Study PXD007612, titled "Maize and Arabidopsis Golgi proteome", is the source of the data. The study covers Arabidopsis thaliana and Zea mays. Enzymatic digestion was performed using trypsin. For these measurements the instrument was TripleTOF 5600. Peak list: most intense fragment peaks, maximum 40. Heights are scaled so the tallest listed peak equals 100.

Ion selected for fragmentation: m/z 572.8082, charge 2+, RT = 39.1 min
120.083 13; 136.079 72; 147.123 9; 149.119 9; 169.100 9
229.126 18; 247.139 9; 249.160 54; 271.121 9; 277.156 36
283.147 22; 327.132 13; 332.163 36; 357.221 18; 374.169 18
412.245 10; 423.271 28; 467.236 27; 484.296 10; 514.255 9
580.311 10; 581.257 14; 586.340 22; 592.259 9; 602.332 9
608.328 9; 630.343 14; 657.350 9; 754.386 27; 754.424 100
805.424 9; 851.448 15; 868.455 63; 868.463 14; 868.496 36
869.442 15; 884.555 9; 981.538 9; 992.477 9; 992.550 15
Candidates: {"YLNPAYYLK": 0.99}
Mods: none
Formula: C57H81N11O14
Monoisotopic mass: 1143.5964 Da
Precursor mass error: +4.7 ppm
Share of listed intensity explained: 60%
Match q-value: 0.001
Observed mass: 1143.602 Da
Peaks accounted for: 136.079 (a1), 169.100 (internal-PA), 249.160 (a2), 277.156 (b2), 283.147 (internal-NPA), 327.132 (internal-YY), 332.163 (internal-PAY), 374.169 (b3-NH3), 423.271 (y3), 586.340 (y4), 657.350 (y5), 754.424 (y6), 851.448 (y7-NH3), 868.455 (y7), 981.538 (y8)